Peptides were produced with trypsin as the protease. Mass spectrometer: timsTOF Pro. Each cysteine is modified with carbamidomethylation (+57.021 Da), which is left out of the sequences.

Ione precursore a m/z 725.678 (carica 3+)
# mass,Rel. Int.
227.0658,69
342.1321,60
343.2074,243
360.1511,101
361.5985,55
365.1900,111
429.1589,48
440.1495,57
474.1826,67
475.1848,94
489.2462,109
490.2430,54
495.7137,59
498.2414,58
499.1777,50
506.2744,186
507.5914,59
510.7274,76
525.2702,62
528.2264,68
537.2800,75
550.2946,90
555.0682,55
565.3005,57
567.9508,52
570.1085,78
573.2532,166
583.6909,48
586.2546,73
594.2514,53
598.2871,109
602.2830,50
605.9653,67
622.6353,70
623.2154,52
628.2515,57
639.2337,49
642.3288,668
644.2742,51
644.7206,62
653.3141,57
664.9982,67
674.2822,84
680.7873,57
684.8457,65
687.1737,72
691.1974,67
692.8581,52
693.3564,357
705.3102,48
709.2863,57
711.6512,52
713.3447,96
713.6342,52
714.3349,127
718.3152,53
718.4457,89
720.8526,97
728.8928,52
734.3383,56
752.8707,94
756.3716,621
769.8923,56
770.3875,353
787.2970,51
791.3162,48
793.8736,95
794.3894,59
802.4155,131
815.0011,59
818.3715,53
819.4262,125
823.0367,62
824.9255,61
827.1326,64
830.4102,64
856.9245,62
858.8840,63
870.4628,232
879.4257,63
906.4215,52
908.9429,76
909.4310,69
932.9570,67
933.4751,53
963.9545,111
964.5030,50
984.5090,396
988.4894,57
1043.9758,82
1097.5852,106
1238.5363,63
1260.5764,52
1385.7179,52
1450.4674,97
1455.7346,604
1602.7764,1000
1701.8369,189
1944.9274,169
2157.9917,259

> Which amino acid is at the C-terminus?
That is arginine (R).

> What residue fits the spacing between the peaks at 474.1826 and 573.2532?
The step is 99.0706; valine (V) has residue mass 99.0684 and matches it.

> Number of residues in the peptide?
It contains 19 residues.

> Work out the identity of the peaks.
342.13  b(3)-18
343.21  y(3)
474.18  b(4)
489.25  y(4)-17
506.27  y(4)
573.25  b(5)
605.97  y(16)^3+
642.33  y(11)^2+
692.86  y(12)^2+
791.32  b(7)
870.46  y(7)
963.95  y(17)-18^2+
984.51  y(8)
1097.59  y(9)
1455.73  y(13)
1602.78  y(14)
1701.84  y(15)
1944.93  y(17)

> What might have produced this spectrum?
TEENVM(ox)ATGELNINHYPAR, probability 99%